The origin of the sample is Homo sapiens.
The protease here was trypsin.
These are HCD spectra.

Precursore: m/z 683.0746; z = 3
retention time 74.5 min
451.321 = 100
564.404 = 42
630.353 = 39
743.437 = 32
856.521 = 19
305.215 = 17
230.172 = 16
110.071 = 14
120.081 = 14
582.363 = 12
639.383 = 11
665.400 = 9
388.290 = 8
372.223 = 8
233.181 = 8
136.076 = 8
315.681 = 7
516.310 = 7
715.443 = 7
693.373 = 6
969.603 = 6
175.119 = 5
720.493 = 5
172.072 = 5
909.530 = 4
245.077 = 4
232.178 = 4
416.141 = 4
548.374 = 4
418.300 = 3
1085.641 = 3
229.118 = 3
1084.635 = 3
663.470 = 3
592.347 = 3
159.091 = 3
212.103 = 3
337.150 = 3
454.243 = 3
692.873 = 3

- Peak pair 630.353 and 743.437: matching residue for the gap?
  That is a gap of 113.084, so it matches leucine or isoleucine (L/I) (residue mass 113.084).

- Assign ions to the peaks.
  y1 451.321, y2 564.404, y3 663.470, y4 720.493, b2 516.310, b3 630.353, b4 743.437, b5 856.521, b6 969.603, b7 1084.635, a4 715.443, NG internal 172.072, LD internal 229.118, DE internal 245.077, DENG internal 416.141, cleaved tag 305.215, b7 M+1 1085.641

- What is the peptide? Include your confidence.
    [TMTpro]-PNNLLLDENGVLK[TMTpro] [0.99]

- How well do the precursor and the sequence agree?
  The theoretical m/z is 683.0730, which gives an error of +2.4 ppm.

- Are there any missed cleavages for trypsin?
  There are none.